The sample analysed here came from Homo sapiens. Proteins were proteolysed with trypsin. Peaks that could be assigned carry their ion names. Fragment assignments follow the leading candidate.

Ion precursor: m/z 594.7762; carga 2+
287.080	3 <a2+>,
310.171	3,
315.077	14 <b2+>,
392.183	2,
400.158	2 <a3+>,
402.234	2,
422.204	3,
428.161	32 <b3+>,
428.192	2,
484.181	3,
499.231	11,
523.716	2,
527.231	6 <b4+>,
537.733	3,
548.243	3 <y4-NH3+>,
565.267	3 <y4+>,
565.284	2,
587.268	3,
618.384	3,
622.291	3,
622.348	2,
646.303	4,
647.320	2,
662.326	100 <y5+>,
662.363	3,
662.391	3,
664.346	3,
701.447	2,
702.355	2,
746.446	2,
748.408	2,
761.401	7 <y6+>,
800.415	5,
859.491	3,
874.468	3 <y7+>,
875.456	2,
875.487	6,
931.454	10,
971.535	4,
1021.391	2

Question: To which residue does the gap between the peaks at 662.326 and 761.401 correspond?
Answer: The peaks are 99.075 apart, matching valine (V) with residue mass 99.068.

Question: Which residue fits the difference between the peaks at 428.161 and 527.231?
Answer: The separation is 99.070, consistent with valine (V) at residue mass 99.068.

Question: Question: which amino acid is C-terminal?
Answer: Arginine, written R.

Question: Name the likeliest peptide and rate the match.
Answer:
- AY(ph)LVPENFR 99%

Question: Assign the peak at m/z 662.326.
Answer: The ion at m/z 662.326 is y5+, corresponding to the last 5 residues (PENFR), charge 1+.